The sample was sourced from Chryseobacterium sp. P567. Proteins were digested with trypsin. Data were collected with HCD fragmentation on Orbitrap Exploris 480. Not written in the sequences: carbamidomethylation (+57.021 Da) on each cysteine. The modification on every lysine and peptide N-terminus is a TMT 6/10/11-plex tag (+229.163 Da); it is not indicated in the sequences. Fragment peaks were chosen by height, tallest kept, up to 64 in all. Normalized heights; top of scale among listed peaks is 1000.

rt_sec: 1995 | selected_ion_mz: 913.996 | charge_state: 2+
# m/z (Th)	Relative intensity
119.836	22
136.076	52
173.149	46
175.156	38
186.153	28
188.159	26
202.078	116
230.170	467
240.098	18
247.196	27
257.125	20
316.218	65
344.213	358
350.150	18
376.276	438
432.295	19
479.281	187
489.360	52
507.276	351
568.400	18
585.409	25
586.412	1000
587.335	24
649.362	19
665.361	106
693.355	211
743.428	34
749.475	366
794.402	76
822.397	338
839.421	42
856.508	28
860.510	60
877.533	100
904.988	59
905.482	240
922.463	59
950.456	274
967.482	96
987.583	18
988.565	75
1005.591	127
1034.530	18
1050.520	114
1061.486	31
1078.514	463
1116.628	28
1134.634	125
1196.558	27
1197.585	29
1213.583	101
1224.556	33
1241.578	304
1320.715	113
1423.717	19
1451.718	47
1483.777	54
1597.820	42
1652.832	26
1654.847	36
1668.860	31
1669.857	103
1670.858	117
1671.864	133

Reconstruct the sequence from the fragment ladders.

The precursor ion (m/z 913.996, charge 2+) has a neutral mass of 1825.977 Da.

The y ions, taken from the C-terminus, build up from water plus a proton (19.018):
y1 376.276: +357.258 = K(+229.16)
y2 489.360: +113.084 = L/I
y3 586.412: +97.052 = P
y4 749.475: +163.063 = Y
y5 877.533: +128.058 = Q
y6 1005.591: +128.058 = Q
y7 1134.634: +129.043 = E
y8 1320.715: +186.081 = W
y9 1483.777: +163.062 = Y
Mass difference, last y ion to MH+: 343.21 = N with the terminal +229.16

b ions: N-terminus first, starting mass one proton (1.007):
b1 344.213: +343.206 = N with the terminal +229.16
b2 507.276: +163.063 = Y
b3 693.355: +186.079 = W
b4 822.397: +129.042 = E
b5 950.456: +128.059 = Q
b6 1078.514: +128.058 = Q
b7 1241.578: +163.064 = Y
b9 1451.718: +210.140 = possibly L/I + P
From the last b ion to the whole peptide (MH+, less water): 357.26 = K(+229.16)

NYWEQQYPLK, calculated mass 1825.977 Da, is the peptide that was matched. Telling L from I takes more than these masses.

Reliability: confident
Assignments: y1 376.276, y2 489.360, y3 586.412, y4 749.475, y5 877.533, y6 1005.591, y7 1134.634, y8 1320.715, y9 1483.777, b1 344.213, b2 507.276, b3 693.355, b4 822.397, b5 950.456, b6 1078.514, b7 1241.578, b9 1451.718, y3-H2O 568.400, y5-NH3 860.510, y6-NH3 988.565, y7-H2O 1116.628, b6-NH3 1061.486, b7-NH3 1224.556, a1 316.218, a2 479.281, a3 665.361, a4 794.402, a5 922.463, a6 1050.520, a7 1213.583, a9 1423.717, prec-H2O²⁺ 904.988, prec-NH3²⁺ 905.482, internal QQ 257.125, internal YW 350.150, Imm-Y 136.076, tag ion 230.170